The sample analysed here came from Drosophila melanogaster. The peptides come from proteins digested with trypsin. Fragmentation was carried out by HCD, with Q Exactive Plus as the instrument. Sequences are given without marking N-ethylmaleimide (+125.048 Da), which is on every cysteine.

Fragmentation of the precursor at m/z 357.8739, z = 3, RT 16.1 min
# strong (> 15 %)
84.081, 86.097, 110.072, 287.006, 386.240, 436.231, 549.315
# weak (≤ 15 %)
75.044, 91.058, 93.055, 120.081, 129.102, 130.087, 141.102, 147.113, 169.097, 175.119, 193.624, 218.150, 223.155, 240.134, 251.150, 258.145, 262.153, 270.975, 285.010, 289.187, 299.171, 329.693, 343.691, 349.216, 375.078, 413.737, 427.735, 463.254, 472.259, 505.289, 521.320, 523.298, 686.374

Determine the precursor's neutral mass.
1070.600 Da, which is the difference m/z − 1.00728 multiplied by 3.

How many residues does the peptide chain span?
Its length is 10 residues.

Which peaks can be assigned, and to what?
K-NH3 immonium (84.081) | L/I immonium (86.097) | H immonium (110.072) | y1-H2O (129.102) | y1-NH3 (130.087) | int PA-CO (141.102) | y1 (147.113) | int PA (169.097) | y4^2+ (193.624) | y2 (218.150) | a2 (223.155) | int PAA (240.134) | b2 (251.150) | y5^2+ (262.153) | y3 (289.187) | int LNA (299.171) | b6^2+ (343.691) | y4 (386.240) | b8^2+ (427.735) | b4 (436.231) | b9^2+ (463.254) | a5 (521.320) | y5 (523.298) | b5 (549.315) | b6 (686.374)

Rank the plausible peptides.
HLNALHPAAK (0.99)